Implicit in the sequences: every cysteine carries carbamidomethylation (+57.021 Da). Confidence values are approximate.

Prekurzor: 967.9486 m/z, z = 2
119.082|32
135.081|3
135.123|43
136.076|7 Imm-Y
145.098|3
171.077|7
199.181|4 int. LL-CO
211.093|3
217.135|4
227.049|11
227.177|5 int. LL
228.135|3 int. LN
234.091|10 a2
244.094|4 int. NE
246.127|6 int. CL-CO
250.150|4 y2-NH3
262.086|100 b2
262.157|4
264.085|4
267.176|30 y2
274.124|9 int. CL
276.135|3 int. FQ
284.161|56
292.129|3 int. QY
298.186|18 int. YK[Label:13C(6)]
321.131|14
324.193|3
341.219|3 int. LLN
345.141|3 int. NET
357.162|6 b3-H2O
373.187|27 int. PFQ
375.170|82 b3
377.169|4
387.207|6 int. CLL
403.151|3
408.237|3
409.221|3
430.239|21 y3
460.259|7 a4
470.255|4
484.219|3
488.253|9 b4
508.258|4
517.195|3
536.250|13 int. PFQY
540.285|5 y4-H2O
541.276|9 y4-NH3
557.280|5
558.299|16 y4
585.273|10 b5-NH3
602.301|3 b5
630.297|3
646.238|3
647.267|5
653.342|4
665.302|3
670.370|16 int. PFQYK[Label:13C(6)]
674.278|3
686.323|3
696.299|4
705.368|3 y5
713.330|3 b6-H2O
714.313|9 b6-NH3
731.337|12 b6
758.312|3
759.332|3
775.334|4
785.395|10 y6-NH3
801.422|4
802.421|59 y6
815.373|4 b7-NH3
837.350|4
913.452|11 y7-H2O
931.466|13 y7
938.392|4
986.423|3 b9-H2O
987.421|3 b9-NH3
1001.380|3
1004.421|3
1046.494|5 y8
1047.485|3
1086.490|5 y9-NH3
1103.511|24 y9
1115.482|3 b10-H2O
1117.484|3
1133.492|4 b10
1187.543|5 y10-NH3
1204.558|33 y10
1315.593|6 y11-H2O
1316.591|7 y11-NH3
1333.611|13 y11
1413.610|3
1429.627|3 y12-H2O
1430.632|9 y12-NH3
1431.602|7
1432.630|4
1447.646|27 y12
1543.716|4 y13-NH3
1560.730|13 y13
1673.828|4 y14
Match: TCLLNETGDEPFQYK[Label:13C(6)]N (prob. 99%)
Intensity explained: 72%
Measured neutral mass: 1933.883 Da
Residues whose order the peaks leave open: T1-C2, K15-N16

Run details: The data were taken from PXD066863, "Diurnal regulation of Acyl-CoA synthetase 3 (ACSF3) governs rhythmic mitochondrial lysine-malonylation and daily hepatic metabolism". The sample was sourced from Mus musculus. Sample details: material: liver; genotype: Acsf3 knockdown (sh-Acsf3); time: 21 hour; extract: anti-malonyl-lysine antibody enrichment; spike-in: heavy SILAC liver reference mix. Digestion was done with trypsin. MS instrument: Orbitrap Exploris 480 | fragmentation: HCD.